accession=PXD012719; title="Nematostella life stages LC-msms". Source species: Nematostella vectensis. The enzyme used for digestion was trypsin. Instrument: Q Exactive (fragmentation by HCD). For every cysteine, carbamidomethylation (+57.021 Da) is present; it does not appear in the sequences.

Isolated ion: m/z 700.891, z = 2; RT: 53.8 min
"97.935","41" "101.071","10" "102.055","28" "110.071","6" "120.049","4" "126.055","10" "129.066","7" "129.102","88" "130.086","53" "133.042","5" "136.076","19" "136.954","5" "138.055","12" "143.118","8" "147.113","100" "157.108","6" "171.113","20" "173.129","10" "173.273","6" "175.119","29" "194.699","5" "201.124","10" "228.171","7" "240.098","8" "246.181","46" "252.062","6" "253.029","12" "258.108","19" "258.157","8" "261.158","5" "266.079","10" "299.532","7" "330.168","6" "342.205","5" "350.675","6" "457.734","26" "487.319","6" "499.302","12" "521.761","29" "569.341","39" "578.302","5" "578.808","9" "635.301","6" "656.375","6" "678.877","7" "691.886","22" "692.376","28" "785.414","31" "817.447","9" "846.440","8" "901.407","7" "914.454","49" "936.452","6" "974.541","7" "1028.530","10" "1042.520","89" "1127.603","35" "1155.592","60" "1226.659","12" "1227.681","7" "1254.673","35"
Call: RTPTISEEQLVK
Estimated probability: 0.99
Chemical formula: C60H105N17O21
Theoretical neutral mass: 1399.7671 Da
Protein match: Dolichyl-diphosphooligosaccharide--protein glycosyltransferase subunit 2 (NEMVEDRAFT_v1g245416, A7SI16)
Order not shown by the fragments: R1-T2, P3-I5
Ion assignments: y1 (147.11), b9 (1042.52), y1-H2O (129.10), b10 (1155.59), y1-NH3 (130.09), b8 (914.45), y2 (246.18), b5 (569.34), a10 (1127.60), b11 (1254.67), b7 (785.41), b9++ (521.76), immonium E (102.06), p-NH3++ (692.38), b8++ (457.73), p-H2O++ (691.89), int EQ (258.11), y11-H2O (1226.66), int IS-CO (173.13), int IS (201.12), immonium Q (101.07), b2 (258.16), int EQ-H2O (240.10), y2-H2O (228.17), int ISE (330.17), b6 (656.38), y4 (487.32), b10++ (578.30)